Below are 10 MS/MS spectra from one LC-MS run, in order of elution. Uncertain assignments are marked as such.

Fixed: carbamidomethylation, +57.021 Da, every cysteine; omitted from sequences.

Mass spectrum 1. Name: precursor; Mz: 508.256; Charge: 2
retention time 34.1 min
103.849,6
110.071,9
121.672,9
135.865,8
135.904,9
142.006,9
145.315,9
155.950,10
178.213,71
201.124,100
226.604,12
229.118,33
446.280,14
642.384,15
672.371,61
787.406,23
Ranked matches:
* DIDPEGK[+114.0429]K | likely, 75%
* DIDPEGKK[+114.0429] | long shot, 15%
These differ only in where the modification sits.
Identified fragments, assuming the first:
m/z 201.124: a2
m/z 229.118: b2
m/z 446.280: y3
m/z 672.371: y5
m/z 787.406: y6

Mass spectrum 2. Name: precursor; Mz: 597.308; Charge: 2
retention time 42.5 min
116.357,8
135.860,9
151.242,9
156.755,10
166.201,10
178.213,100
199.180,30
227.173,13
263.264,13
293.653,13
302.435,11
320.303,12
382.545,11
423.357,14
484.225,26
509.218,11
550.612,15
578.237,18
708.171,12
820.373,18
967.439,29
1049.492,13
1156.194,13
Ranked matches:
* LIFK[+114.0429]NCER | very likely, 90%
Chemical formula: C51H84N16O15S
Explained intensity: 32%
Identified fragments:
m/z 199.180: a2
m/z 227.173: b2
m/z 484.225: y6++
m/z 578.237: y4
m/z 820.373: y5
m/z 967.439: y6

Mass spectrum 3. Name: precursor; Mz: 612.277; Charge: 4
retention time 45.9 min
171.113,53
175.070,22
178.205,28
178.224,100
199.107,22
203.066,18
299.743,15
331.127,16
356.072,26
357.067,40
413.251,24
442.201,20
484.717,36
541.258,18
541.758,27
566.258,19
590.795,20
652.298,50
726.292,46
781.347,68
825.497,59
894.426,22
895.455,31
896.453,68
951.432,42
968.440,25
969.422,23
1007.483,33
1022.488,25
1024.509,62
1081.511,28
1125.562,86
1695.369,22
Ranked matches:
* EKSDEEEQQYVIK[+114.0429]CGTCTK | very likely, 90%
Chemical formula: C99H160N28O40S2
Explained intensity: 20%
Identified fragments:
m/z 442.201: b4-H2O
m/z 484.717: y7++
m/z 541.258: y8++
m/z 566.258: y5
m/z 590.795: y9++
m/z 726.292: y6
m/z 968.440: y7
m/z 969.422: b15++
m/z 1081.511: y8

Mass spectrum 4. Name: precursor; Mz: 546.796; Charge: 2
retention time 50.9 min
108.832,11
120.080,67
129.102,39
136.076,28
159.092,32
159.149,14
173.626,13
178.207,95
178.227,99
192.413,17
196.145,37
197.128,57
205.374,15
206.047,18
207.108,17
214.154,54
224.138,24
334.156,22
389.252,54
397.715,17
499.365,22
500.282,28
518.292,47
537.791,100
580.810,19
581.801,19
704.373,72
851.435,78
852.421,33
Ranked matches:
* QLFWEK[+114.0429]K | very likely, 90%
* QLFWEKK[+114.0429] | long shot, 5%
These differ only in where the modification sits.
Chemical formula: C52H77N13O13
Explained intensity: 54%
Identified fragments, assuming the first:
m/z 120.080: imm F
m/z 129.102: y1-H2O
m/z 159.092: imm W
m/z 214.154: a2
m/z 224.138: b2-H2O
m/z 334.156: int FW
m/z 389.252: y2
m/z 500.282: y3-H2O
m/z 518.292: y3
m/z 537.791: parent-H2O++
m/z 704.373: y4
m/z 851.435: y5

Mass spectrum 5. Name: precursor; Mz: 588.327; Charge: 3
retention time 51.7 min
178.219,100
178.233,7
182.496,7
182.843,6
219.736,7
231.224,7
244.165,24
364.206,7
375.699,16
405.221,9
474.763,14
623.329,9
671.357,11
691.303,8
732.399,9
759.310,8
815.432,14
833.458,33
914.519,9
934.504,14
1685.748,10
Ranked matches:
* KIQDHQVVINCAIPK | very likely, 90%
Chemical formula: C77H131N23O22S
Explained intensity: 23%
Identified fragments:
m/z 244.165: y2
m/z 375.699: b6++
m/z 474.763: b8++
m/z 815.432: y7
m/z 914.519: y8

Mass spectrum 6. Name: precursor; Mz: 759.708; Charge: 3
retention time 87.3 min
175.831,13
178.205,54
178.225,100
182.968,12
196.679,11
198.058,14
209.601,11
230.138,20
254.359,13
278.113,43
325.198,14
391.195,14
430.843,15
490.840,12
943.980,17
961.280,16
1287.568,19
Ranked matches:
* YNILGTNTIMDK[+114.0429]MM[+15.9949]VAGFK | long shot, 25%
* YNILGTNTIMDK[+114.0429]M[+15.9949]MVAGFK | long shot, 20%
* YNILGTNTIM[+15.9949]DKMMVAGFK[+114.0429] | long shot, 5%
* YNILGTNTIM[+15.9949]DK[+114.0429]MMVAGFK | long shot, 5%
These differ only in where the modification sits.
Identified fragments, assuming the first:
m/z 278.113: b2
m/z 391.195: b3
m/z 943.980: y16++
m/z 1287.568: y10

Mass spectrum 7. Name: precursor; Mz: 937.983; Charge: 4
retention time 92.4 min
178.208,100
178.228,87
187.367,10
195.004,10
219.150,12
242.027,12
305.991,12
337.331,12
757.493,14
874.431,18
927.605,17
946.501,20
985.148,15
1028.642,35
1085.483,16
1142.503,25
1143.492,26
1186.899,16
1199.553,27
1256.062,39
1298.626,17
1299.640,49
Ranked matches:
* FVSAIEGMHPNQEDHETFVDINPLTGIILK[+114.0429]AAK | toss-up, 50%
* FVSAIEGMHPNQEDHETFVDINPLTGIILKAAK[+114.0429] | long shot, 10%
These differ only in where the modification sits.
Identified fragments, assuming the first:
m/z 219.150: a2
m/z 757.493: y6
m/z 927.605: y8
m/z 1028.642: y9
m/z 1142.503: b20++
m/z 1256.062: b22++

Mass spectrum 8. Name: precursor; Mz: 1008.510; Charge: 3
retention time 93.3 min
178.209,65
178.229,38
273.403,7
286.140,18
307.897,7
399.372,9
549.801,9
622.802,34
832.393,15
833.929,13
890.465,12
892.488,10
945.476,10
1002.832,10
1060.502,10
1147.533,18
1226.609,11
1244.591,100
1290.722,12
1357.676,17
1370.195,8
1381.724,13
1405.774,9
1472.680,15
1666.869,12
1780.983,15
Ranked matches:
* GLDISNVK[+114.0429]HVINFDLPSDIEEYVHR | very likely, 90%
Chemical formula: C134H207N37O43
Explained intensity: 60%
Identified fragments:
m/z 286.140: b3
m/z 622.802: y10++
m/z 832.393: y6
m/z 833.929: b14++
m/z 890.465: b15++
m/z 945.476: y7
m/z 1002.832: parent-NH3+++
m/z 1060.502: y8
m/z 1147.533: y9
m/z 1244.591: y10
m/z 1290.722: b11
m/z 1357.676: y11
m/z 1472.680: y12
m/z 1666.869: b14

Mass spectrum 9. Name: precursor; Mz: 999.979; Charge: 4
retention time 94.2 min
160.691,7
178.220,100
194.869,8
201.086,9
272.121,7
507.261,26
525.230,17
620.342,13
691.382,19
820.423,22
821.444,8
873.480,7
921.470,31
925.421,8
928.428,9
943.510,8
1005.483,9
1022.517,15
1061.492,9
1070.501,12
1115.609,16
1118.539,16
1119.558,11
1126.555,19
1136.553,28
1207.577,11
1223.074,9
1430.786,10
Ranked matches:
* EAENVAFANK[+114.0429]DQHQLDTILFFDEANTTEAISCIK | very likely, 90%
Chemical formula: C173H266N46O61S
Explained intensity: 52%
Identified fragments:
m/z 201.086: b2
m/z 507.261: y4
m/z 525.230: b5-H2O
m/z 620.342: y5
m/z 691.382: y6
m/z 820.423: y7
m/z 921.470: y8
m/z 928.428: b9-H2O
m/z 1005.483: y9-NH3
m/z 1022.517: y9
m/z 1061.492: b18-NH3++
m/z 1118.539: y10-H2O
m/z 1126.555: b19++
m/z 1136.553: y10

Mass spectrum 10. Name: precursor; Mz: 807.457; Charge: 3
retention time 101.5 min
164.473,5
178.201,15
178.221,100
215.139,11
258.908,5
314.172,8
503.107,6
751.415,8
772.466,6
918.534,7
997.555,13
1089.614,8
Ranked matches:
* ELALSALLK[+114.0429]FVQLEGAHPLEK | very likely, 90%
Chemical formula: C111H182N28O32
Explained intensity: 29%
Identified fragments:
m/z 215.139: a2
m/z 314.172: b3
m/z 751.415: y7
m/z 918.534: y15++
m/z 997.555: y17++
m/z 1089.614: y19++

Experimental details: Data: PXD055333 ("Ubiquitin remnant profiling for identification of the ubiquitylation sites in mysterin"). Species of origin: Homo sapiens. For digestion, trypsin was used. MS instrument: Orbitrap Fusion Lumos | fragmentation: HCD.